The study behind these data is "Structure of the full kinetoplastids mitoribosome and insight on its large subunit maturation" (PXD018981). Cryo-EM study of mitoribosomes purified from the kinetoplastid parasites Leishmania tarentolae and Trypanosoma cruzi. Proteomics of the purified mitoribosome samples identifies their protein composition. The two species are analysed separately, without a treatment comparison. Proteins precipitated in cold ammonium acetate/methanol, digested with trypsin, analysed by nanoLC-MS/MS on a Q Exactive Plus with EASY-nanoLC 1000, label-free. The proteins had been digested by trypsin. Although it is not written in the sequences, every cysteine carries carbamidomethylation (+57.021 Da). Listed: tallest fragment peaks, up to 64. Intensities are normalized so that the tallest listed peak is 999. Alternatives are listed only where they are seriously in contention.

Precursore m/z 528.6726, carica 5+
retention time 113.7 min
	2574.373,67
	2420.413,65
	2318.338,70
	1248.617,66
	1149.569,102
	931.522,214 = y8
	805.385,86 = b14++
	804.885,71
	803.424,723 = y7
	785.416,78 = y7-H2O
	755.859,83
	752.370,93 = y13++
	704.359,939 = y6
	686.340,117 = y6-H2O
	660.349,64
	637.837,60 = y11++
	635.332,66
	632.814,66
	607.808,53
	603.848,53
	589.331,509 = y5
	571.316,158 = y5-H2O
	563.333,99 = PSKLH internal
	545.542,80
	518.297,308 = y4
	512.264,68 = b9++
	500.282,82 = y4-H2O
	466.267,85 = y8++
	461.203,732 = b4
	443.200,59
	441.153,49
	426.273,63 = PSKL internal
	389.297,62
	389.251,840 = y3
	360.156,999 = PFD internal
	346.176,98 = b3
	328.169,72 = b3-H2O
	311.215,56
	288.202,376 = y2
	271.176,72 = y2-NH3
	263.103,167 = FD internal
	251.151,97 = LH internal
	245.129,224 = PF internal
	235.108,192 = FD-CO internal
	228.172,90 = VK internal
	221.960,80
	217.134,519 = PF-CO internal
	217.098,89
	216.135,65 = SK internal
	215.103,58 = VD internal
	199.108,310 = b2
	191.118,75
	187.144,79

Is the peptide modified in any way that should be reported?
Modifications to report: none.

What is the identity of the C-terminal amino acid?
R (arginine).

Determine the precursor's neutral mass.
2638.327 Da, found by subtracting 1.00728 from the m/z and multiplying the difference by 5.

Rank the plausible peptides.
TPFDPSKLHLNDDEVKVDAETLR
Match probability: 99%